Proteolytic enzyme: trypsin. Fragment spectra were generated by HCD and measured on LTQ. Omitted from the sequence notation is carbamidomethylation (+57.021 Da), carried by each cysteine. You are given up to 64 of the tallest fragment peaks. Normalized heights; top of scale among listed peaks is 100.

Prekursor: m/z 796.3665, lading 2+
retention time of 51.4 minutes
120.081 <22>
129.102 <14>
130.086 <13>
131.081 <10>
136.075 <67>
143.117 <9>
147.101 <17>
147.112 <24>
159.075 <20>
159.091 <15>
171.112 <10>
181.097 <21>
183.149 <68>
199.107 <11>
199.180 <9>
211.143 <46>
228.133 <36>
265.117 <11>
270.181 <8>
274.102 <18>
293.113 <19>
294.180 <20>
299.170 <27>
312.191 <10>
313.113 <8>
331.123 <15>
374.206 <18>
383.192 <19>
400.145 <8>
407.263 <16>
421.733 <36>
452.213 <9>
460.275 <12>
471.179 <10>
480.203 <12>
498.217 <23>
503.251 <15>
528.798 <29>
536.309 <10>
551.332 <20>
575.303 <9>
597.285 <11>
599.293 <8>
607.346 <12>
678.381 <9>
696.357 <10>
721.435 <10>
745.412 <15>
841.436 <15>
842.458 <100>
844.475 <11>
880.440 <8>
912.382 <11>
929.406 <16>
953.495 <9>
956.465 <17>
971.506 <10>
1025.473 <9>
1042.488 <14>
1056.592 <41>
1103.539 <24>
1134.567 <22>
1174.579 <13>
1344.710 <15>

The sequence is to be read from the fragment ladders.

A precursor at m/z 796.3665 with charge 2+ means a neutral mass of 1590.718 Da.

Reading the y ions from the C-terminus, with water plus a proton (19.018) as the start:
y1 147.112: +128.094 = K
y3 407.263: +260.151 = maybe F + L/I; order not shown
y4 536.309: +129.046 = E
y5 607.346: +71.037 = A
y6 678.381: +71.035 = A
y7 841.436: +163.055 = Y
y8 956.465: +115.029 = D
y9 1103.539: +147.074 = F
y10 1174.579: +71.040 = A
Final y -> MH+: 417.15 = a gap, not read here

The b series is read from the N-terminus and starts from a proton (1.007):
b2 159.075: +158.068 = maybe A + S, or G + T; order not shown
b3 274.102: +115.027 = D
b4 331.123: +57.021 = G

Across the two ladders, b 331.123 to the complement of y 1174.579: 87.03 = S

Combined: (158.068 Da)DGSAFDYAAE(260.151 Da)K. These steps give only the mass of each gap.

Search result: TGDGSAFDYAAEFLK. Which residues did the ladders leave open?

TG weighs 158.069, for the gap of 158.068.
FL weighs 260.152, for the gap of 260.151.
Its calculated mass is 1590.720 Da, and the precursor gives 1590.718.

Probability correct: 99%
Fragment ions:
imm. F 120.081
y1-H2O+ 129.102
y1-NH3+ 130.086
a2+ 131.081
imm. Y 136.075
y1+ 147.112
b2+ 159.075
b3+ 274.102
b4-H2O+ 313.113
b4+ 331.123
b5-H2O+ 400.145
y3+ 407.263
b6-H2O+ 471.179
y4+ 536.309
y5+ 607.346
y6+ 678.381
y7+ 841.436
y8+ 956.465
y9+ 1103.539
y10+ 1174.579